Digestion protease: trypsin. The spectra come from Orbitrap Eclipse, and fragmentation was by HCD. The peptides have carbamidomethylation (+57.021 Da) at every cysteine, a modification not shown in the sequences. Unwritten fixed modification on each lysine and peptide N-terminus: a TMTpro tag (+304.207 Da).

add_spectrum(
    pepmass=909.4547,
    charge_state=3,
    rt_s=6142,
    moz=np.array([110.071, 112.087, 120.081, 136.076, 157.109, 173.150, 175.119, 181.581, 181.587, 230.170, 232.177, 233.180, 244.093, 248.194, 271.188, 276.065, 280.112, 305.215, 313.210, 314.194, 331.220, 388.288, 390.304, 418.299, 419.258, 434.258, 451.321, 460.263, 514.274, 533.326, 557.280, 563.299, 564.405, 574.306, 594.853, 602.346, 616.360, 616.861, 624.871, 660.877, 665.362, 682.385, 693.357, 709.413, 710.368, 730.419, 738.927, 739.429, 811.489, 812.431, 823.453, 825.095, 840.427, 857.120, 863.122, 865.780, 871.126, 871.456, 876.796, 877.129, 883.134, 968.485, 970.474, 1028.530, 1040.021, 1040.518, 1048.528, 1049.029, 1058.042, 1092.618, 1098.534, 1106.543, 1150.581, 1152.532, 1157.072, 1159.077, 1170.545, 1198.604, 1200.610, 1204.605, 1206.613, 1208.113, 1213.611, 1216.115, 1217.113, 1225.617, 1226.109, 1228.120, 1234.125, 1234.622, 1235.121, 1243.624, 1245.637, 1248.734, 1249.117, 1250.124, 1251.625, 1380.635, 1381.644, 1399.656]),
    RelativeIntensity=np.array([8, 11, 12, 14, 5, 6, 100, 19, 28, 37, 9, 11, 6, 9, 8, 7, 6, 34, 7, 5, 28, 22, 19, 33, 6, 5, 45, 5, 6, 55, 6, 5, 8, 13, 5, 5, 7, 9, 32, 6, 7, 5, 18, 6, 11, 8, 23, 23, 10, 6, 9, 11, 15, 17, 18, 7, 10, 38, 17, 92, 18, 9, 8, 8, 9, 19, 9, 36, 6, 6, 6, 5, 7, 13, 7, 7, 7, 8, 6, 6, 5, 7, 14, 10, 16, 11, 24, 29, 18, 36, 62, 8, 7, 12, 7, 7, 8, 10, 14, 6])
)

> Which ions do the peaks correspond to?
112.087 immonium R-NH3 | 120.081 immonium F | 157.109 y1-H2O+ | 175.119 y1+ | 305.215 whole tag | 313.210 y2-H2O+ | 314.194 y2-NH3+ | 331.220 y2+ | 390.304 a1+ | 418.299 b1+ | 460.263 y3+ | 533.326 b2+ | 557.280 y4-NH3+ | 574.306 y4+ | 616.360 y7-NH3++ | 616.861 y7-NH3++ isotope | 624.871 y7++ | 665.362 a3+ | 682.385 y8++ | 693.357 b3+ | 730.419 y9-NH3++ | 738.927 y9++ | 739.429 y9++ isotope | 812.431 a4+ | 840.427 b4+ | 876.796 precursor-H3PO4+++ | 968.485 b5+ | 1048.528 y14-H3PO4++ | 1152.532 b7-H3PO4+ | 1248.734 y7+ | 1380.635 b9-H3PO4+ | 1381.644 b9-H3PO4+ isotope

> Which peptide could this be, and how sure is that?
1. IDCFQS[Phospho]DIDKLENERR - high, 99%

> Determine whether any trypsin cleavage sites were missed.
2; cleavage was missed after K10 and R15.

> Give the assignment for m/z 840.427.
At m/z 840.427: b4+, corresponding to the first 4 residues (IDCF), charge 1+.

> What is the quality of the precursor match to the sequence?
Calculated m/z: 909.4537; error: +1.1 ppm.

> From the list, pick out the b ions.
b1, b2, b3, b4 and b5.